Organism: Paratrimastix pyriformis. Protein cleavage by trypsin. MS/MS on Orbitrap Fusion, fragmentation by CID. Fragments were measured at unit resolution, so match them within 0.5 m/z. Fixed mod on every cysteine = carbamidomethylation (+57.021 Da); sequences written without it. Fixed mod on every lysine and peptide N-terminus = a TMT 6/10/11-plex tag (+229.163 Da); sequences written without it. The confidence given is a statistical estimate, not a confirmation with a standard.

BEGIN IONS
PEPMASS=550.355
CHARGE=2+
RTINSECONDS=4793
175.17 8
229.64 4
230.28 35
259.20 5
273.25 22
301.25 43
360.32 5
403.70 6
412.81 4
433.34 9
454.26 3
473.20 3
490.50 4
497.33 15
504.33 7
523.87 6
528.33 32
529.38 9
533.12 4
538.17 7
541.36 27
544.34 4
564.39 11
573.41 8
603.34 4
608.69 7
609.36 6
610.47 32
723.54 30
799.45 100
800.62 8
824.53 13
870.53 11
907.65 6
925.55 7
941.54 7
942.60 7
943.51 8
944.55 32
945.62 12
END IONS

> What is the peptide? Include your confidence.
APVILTTR
Assignment confidence: 0.99

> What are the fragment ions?
y1 (175.17), y5 (603.34), y7 (799.45), b1 (301.25), b3 (497.33), b4 (610.47), b5 (723.54), b6 (824.53), b7 (925.55), y2-NH3 (259.20), y4-NH3 (473.20), b7-H2O (907.65), a1 (273.25), p-H2O^2 (541.36), y7 isotope (800.62)

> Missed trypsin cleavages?
None were missed.

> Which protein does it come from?
6-deoxyerythronolide-B synthase EryA1 (PAPYR_2110, A0ABQ8UUU9), residues 130 to 137.